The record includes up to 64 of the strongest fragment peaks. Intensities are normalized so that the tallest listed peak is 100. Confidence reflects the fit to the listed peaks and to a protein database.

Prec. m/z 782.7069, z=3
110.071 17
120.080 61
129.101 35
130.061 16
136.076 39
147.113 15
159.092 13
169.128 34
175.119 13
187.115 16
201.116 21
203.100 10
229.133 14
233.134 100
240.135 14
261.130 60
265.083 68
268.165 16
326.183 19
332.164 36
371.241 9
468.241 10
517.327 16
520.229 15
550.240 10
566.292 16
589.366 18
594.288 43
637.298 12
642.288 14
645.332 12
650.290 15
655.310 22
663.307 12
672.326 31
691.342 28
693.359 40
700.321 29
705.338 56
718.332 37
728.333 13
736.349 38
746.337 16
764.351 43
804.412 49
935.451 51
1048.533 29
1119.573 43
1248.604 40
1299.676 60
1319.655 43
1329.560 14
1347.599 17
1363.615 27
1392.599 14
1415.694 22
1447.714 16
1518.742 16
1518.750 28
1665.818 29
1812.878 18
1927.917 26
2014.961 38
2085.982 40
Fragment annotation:
147.113 → y1 +K
520.229 → y4 +DEE
705.338 → y6 +GK
804.412 → y7 +V
935.451 → y8 +M
1048.533 → y9 +L
1119.573 → y10 +A
1319.655 → y12 +AE
1447.714 → y13 +Q
1518.750 → y14 +A
1665.818 → y15 +F
1812.878 → y16 +F
261.130 → b2 +M(+15.99)L
332.164 → b3 +A
268.165 → b3-CH4SO
233.134 → a2
120.080 → Imm-F
Top candidate: M(+15.99)LASNFFAQAEALMVGKDEEK picked at isotope +1
P(correct): 45%
Alternatives: M(+15.99)LASN(+0.98)FFAQAEALMVGKDEEK - 40%
Observed mass: 2345.099 Da (M+1 peak)

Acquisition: Cleaved with trypsin.